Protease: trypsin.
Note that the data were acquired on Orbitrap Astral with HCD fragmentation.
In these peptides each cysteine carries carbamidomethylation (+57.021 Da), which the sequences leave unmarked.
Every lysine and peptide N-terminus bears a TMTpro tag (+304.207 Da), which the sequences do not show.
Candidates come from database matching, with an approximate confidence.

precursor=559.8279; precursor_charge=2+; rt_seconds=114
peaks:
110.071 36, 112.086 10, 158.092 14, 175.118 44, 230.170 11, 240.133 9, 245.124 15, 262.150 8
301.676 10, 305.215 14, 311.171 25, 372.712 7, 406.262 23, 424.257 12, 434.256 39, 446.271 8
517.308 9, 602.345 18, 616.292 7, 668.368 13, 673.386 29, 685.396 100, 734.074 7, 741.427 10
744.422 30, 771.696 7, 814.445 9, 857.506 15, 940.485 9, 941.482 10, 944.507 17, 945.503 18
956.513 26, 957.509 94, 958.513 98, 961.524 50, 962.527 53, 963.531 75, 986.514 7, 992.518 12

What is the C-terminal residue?
Arginine (R)

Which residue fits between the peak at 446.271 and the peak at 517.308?
The spacing comes out at 71.037. That corresponds to alanine (A), residue mass 71.037.

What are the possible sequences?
{"EPAAAISR": 0.99}

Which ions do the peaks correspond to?
| m/z | ion |
|---|---|
| 112.086 | immonium R-NH3 |
| 158.092 | y1-NH3+ |
| 175.118 | y1+ |
| 240.133 | int. PAA |
| 245.124 | y2-NH3+ |
| 262.150 | y2+ |
| 305.215 | cleaved tag |
| 311.171 | int. PAAA |
| 406.262 | a1+ |
| 424.257 | int. PAAAI |
| 434.256 | b1+ |
| 446.271 | y4+ |
| 517.308 | y5+ |
| 602.345 | b3+ |
| 668.368 | y7-NH3+ |
| 673.386 | b4+ |
| 685.396 | y7+ |
| 744.422 | b5+ |
| 857.506 | b6+ |

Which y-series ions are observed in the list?
y1, y2, y4, y5 and y7.

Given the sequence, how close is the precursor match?
With a calculated m/z of 559.8281, the error comes to -0.3 ppm.

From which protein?
Drebrin-like protein (DBNL, Q9UJU6), residues 300 to 307.